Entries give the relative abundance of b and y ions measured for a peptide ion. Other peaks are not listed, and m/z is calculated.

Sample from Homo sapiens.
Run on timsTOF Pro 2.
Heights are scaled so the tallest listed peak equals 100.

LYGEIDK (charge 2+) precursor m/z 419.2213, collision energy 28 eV
(277.155, 10) [b2];
(334.176, 9) [b3];
(375.224, 10) [y3];
(504.266, 12) [y4];
(561.288, 100) [y5]

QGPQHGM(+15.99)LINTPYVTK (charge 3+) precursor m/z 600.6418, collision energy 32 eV
(347.229, 26) [y3];
(411.199, 33) [b4];
(411.721, 36) [y7^2];
(510.292, 24) [y4];
(524.805, 31) [y9^2];
(605.279, 24) [b6];
(607.345, 20) [y5];
(695.363, 40) [y12^2];
(708.393, 14) [y6];
(752.314, 15) [b7];
(807.919, 15) [y14^2];
(822.436, 100) [y7];
(836.430, 22) [y15^2];
(865.398, 11) [b8];
(935.520, 20) [y8];
(978.483, 19) [b9];
(1195.639, 15) [y10];
(1252.661, 18) [y11]

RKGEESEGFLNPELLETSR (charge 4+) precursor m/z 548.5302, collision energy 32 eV
(262.151, 28) [y2];
(342.225, 29) [b3];
(363.199, 28) [y3];
(471.267, 30) [b4];
(472.756, 32) [y8^2];
(492.241, 40) [y4];
(510.741, 100) [b9^2];
(567.283, 37) [b10^2];
(600.310, 30) [b5];
(605.325, 62) [y5];
(624.304, 30) [b11^2];
(672.831, 36) [b12^2];
(687.342, 17) [b6];
(688.364, 33) [y12^2];
(718.409, 72) [y6];
(737.352, 26) [b13^2];
(816.385, 19) [b7];
(847.452, 27) [y7];
(873.406, 39) [b8];
(944.505, 34) [y8];
(965.481, 26) [b17^2];
(1020.474, 24) [b9];
(1058.548, 14) [y9];
(1133.559, 23) [b10]

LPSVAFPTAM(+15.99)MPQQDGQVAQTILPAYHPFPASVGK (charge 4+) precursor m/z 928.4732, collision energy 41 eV
(397.245, 89) [b4];
(558.325, 65) [y6];
(615.350, 81) [b6];
(802.446, 62) [y8];
(813.451, 46) [b8];
(884.488, 42) [b9];
(948.523, 100) [y18^2];
(1031.523, 52) [b10];
(1162.563, 63) [b11];
(1270.658, 28) [y12];
(1275.161, 70) [y24^2];
(1387.675, 29) [b13]

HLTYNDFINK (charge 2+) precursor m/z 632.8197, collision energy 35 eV
(261.156, 70) [y2];
(352.198, 97) [b3];
(374.240, 72) [y3];
(521.308, 73) [y4];
(629.304, 57) [b5];
(744.331, 74) [b6];
(891.400, 39) [b7];
(913.441, 47) [y7];
(1004.484, 44) [b8];
(1014.489, 28) [y8];
(1118.526, 37) [b9];
(1127.573, 100) [y9]

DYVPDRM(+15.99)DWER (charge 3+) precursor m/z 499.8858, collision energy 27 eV
(279.098, 12) [b2];
(454.706, 30) [y6^2];
(490.241, 28) [y3];
(512.219, 25) [y7^2];
(560.746, 100) [y8^2];
(605.268, 17) [y4];
(610.280, 98) [y9^2];
(893.382, 9) [b7]

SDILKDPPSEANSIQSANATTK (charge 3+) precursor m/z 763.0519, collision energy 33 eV
(316.150, 45) [b3];
(510.770, 44) [y10^2];
(534.288, 28) [y5];
(541.772, 47) [b10^2];
(567.791, 59) [y11^2];
(603.310, 64) [y12^2];
(605.325, 27) [y6];
(634.312, 57) [b12^2];
(672.356, 29) [b6];
(677.828, 40) [b13^2];
(692.357, 66) [y7];
(820.416, 100) [y8];
(933.500, 35) [y9];
(1020.498, 38) [b20^2];
(1020.532, 33) [y10];
(1153.573, 43) [b11]